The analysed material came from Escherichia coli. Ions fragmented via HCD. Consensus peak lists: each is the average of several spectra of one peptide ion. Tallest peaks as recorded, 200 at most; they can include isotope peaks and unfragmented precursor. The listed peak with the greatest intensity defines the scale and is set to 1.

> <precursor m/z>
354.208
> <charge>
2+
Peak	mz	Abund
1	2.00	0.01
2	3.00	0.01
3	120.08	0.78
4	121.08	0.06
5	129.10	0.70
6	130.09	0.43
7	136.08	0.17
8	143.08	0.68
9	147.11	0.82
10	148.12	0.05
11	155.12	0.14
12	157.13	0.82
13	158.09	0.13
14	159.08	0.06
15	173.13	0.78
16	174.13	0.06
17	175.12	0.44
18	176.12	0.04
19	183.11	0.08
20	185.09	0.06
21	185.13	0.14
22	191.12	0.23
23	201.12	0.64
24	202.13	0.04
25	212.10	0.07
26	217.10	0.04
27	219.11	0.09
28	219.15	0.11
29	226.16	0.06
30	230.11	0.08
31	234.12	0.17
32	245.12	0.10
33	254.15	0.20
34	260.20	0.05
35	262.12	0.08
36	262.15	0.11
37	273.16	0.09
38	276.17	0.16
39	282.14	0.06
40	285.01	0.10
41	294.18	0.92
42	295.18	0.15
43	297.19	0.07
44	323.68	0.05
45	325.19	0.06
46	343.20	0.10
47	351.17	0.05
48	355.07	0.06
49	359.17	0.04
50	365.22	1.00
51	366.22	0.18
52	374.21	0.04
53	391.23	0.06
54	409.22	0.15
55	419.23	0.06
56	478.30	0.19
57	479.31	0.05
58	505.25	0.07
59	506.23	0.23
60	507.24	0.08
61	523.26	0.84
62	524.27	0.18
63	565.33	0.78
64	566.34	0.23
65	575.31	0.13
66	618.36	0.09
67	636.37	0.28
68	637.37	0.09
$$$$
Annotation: 147.11 = y1, 294.18 = y2, 365.22 = y3, 478.30 = y4, 565.33 = y5, 636.37 = y6, 143.08 = b2, 230.11 = b3, 343.20 = b4, 129.10 = y1-H2O, 130.09 = y1-NH3, 276.17 = y2-H2O, 618.36 = y6-H2O, 212.10 = b3-H2O, 325.19 = b4-H2O, 157.13 = int(IA-CO), 159.08 = int(AS), 173.13 = int(SI-CO), 183.11 = int(SI-H2O), 185.13 = int(IA), 191.12 = int(AF-CO), 201.12 = int(SI), 219.11 = int(AF), 419.23 = int(SIAF), 120.08 = imm F, 121.08 = imm F M+1, 148.12 = y1 M+1, 174.13 = int(SI-CO) M+1, 202.13 = int(SI) M+1, 295.18 = y2 M+1, 366.22 = y3 M+1, 479.31 = y4 M+1, 566.34 = y5 M+1, 637.37 = y6 M+1
Putative peptide: AASIAFK
Reliability: 99%
Alternatives: none in contention
Modifications: none
Calculated mass: 706.4014 Da
Matched intensity: 72%
Order taken from the database: none